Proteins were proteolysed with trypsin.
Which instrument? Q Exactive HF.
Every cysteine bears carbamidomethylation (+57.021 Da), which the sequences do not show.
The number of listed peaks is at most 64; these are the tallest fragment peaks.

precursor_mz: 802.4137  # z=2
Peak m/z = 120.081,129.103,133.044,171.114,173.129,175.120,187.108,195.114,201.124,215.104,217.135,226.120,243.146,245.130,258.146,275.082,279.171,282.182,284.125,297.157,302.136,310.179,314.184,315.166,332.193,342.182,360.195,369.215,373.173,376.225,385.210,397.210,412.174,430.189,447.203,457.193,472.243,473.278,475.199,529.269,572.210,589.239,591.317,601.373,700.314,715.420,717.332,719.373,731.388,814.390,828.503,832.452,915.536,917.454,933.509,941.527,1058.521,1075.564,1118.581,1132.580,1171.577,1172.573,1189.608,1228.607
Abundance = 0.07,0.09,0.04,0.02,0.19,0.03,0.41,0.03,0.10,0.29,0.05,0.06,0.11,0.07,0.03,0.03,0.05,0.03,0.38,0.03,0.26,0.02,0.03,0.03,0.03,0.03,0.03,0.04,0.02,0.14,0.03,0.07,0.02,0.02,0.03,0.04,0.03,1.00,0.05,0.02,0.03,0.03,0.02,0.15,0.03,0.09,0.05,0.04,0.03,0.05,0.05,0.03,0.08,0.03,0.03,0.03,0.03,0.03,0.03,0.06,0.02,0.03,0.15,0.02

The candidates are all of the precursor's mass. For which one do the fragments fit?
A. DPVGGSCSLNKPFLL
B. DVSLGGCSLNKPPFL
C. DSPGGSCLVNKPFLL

It's B: DVSLGGCSLNKPPFL.

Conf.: 99%
Explained peaks: {"120.081": "imm(F)", "133.044": "imm(C(cam))", "171.114": "internal LG", "173.129": "internal SL-CO", "187.108": "a2", "195.114": "internal PP", "201.124": "internal SL", "215.104": "b2", "217.135": "internal PF-CO", "243.146": "internal NK", "245.130": "internal PF", "258.146": "internal SLG", "275.082": "internal GGC", "279.171": "y2", "284.125": "b3-H2O", "297.157": "internal SLN-H2O", "302.136": "b3", "315.166": "internal SLN", "342.182": "internal PPF", "376.225": "y3", "397.210": "b4-H2O", "472.243": "b5", "473.278": "y4", "475.199": "internal CSLN", "529.269": "b6", "601.373": "y5", "715.420": "y6", "828.503": "y7", "915.536": "y8", "1075.564": "y9", "1132.580": "y10", "1172.573": "y11-NH3", "1189.608": "y11", "1228.607": "b12"}